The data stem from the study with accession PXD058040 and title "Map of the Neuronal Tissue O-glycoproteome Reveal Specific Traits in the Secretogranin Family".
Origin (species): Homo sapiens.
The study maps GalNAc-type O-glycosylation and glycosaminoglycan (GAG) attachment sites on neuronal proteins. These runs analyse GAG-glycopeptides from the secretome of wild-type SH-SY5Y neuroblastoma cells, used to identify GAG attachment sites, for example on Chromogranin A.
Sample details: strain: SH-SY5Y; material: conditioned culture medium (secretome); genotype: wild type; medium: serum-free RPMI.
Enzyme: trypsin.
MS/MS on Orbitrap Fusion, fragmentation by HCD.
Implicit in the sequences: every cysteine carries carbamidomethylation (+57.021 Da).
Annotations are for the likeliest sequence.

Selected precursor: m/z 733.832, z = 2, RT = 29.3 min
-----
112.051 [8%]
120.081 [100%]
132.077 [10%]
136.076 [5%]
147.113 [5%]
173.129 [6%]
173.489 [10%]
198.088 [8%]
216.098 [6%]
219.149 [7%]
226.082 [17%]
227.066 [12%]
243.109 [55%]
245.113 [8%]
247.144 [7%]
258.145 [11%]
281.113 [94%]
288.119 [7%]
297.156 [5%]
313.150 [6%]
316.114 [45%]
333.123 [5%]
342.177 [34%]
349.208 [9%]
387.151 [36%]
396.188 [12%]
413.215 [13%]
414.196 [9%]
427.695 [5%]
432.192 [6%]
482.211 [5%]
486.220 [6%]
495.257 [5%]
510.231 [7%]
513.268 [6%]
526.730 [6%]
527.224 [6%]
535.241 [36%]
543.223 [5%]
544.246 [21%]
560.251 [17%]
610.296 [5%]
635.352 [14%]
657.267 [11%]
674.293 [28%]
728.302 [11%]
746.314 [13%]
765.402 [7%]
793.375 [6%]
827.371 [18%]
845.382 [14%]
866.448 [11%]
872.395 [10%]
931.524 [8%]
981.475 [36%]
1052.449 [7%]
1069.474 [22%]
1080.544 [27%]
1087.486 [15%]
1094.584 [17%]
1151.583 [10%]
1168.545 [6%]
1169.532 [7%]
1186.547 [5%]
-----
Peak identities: 281.113: y2, 793.375: y7, 243.109: b2, 342.177: b3, 413.215: b4, 560.251: b5, 674.293: b6, 872.395: b8, 1087.486: b10, 1186.547: b11, 226.082: b2-NH3, 396.188: b4-NH3, 543.223: b5-NH3, 610.296: b6-CH4SO, 657.267: b6-NH3, 1069.474: b10-H2O, 1168.545: b11-H2O, 1169.532: b11-NH3, 198.088: internal TN-H2O, 216.098: internal TN, 219.149: internal VF-CO, 247.144: internal VF, 313.150: internal NPT, 333.123: internal AM[Oxidation]N, 414.196: internal PTNT, 432.192: internal VAM[Oxidation]N, 513.268: internal PTNTV, 120.081: immonium F
Shortlist:
* NQVAM[Oxidation]NPTNTVFD (confidence 99%)
Mods: oxidation on M5 | Share of listed intensity explained: 53% | Bonds covered: 8 of 12 | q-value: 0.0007 | Protein match: Heat shock cognate 71 kDa protein (HSPA8, P11142) | Termini: one end was not made by the enzyme